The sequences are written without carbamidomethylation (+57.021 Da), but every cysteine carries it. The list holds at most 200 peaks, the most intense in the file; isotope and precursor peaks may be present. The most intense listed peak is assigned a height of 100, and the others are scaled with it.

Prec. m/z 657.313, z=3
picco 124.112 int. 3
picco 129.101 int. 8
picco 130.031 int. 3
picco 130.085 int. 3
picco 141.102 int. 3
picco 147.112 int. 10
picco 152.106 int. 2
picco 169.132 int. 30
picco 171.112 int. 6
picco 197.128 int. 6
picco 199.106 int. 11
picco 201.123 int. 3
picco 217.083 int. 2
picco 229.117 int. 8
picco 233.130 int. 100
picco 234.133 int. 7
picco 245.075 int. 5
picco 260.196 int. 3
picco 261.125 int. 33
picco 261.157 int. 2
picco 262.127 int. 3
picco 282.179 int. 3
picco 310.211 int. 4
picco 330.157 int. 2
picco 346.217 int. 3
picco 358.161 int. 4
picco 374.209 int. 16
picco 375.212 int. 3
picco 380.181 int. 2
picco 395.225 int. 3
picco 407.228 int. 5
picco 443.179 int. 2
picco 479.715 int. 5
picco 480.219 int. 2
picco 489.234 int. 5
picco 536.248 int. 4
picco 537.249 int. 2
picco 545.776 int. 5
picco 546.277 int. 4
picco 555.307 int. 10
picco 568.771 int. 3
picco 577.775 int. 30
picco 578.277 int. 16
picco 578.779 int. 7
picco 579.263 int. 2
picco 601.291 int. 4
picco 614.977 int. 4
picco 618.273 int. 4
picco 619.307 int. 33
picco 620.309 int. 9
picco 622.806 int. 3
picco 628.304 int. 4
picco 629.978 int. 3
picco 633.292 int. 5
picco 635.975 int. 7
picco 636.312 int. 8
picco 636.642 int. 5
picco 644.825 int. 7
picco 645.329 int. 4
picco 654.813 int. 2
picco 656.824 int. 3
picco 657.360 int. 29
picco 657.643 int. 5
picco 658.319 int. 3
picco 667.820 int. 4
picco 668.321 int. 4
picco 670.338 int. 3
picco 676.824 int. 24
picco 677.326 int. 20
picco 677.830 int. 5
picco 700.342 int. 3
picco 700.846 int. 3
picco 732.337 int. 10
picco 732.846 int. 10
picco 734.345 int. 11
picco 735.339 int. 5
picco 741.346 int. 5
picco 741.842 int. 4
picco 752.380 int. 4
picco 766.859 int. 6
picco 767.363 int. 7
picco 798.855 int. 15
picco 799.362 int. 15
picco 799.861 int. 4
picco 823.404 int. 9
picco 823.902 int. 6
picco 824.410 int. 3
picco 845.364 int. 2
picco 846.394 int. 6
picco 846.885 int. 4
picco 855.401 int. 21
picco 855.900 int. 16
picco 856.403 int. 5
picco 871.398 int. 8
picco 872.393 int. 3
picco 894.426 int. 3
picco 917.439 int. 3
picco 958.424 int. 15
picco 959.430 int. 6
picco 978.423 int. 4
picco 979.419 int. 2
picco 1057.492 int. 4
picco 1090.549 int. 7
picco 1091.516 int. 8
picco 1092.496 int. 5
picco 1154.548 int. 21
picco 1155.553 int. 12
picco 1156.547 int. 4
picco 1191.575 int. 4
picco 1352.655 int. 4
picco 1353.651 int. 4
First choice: M[Oxidation]IIDEPTPVSHDPDM[Oxidation]IK
Reliability: near certain
Mods: oxidation on M1 and oxidation on M15; Formula: C84H136N20O30S2; Intensity explained: 79%; Backbone bonds with an ion: 13 of 16; Source protein: Helicase ATP-binding domain-containing protein (drh-3, Q93413); Neutral mass: 1968.917 Da; Order not fixed by the main ion series: M1-I2, H11-D12, P13-D14
Assigned peaks: {"129.10": "y1-H2O", "130.09": "y1-NH3", "147.11": "y1", "171.11": "int PT-CO", "197.13": "b2-CH4SO", "199.11": "int PT", "201.12": "int ID-CO", "217.08": "int DE-CO", "229.12": "int ID", "233.13": "a2", "234.13": "a2 isotope", "245.08": "int DE", "260.20": "y2", "261.13": "b2", "262.13": "b2 isotope", "310.21": "b3-CH4SO", "346.22": "a3", "358.16": "int IDE", "374.21": "b3", "375.21": "b3 isotope", "395.23": "int PTPV", "407.23": "y3", "479.72": "y8++", "480.22": "y8++ isotope", "489.23": "b4", "545.78": "y10-CH4SO++", "546.28": "y10-CH4SO++ isotope", "555.31": "y5-CH4SO", "568.77": "y10-H2O++", "577.78": "y10++", "578.28": "y10++ isotope", "578.78": "y10++ 2nd isotope", "618.27": "b5", "619.31": "y5", "620.31": "y5 isotope", "628.30": "y11++", "633.29": "int PVSHDP", "635.98": "precursor-CH4SO+++", "636.31": "precursor-CH4SO+++ isotope", "636.64": "precursor-CH4SO+++ 2nd isotope", "644.83": "y12-CH4SO++", "645.33": "y12-CH4SO++ isotope", "667.82": "y12-H2O++", "668.32": "y12-H2O++ isotope", "670.34": "y6-CH4SO", "676.82": "y12++", "677.33": "y12++ isotope", "677.83": "y12++ 2nd isotope", "732.34": "y13-H2O++", "741.35": "y13++", "741.84": "y13++ isotope", "752.38": "b7-CH4SO", "766.86": "y14-CH4SO++", "767.36": "y14-CH4SO++ isotope", "798.86": "y14++", "799.36": "y14++ isotope", "799.86": "y14++ 2nd isotope", "823.40": "y15-CH4SO++", "823.90": "y15-CH4SO++ isotope", "824.41": "y15-CH4SO++ 2nd isotope", "846.39": "y15-H2O++", "846.89": "y15-NH3++", "855.40": "y15++", "855.90": "y15++ isotope", "856.40": "y15++ 2nd isotope", "871.40": "y7", "894.43": "y8-CH4SO", "958.42": "y8", "959.43": "y8 isotope", "1057.49": "y9", "1090.55": "y10-CH4SO", "1154.55": "y10", "1155.55": "y10 isotope", "1156.55": "y10 2nd isotope", "1352.66": "y12", "1353.65": "y12 isotope"}

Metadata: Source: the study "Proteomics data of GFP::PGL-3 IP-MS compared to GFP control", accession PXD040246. The specimen is from Caenorhabditis elegans. Conditions of this sample: material: embryos; treatment: heat stress (26 °C); extract: GFP-Trap immunoprecipitation. The proteins underwent trypsin digestion. Mass spectrometer Orbitrap Exploris 480, fragmentation HCD.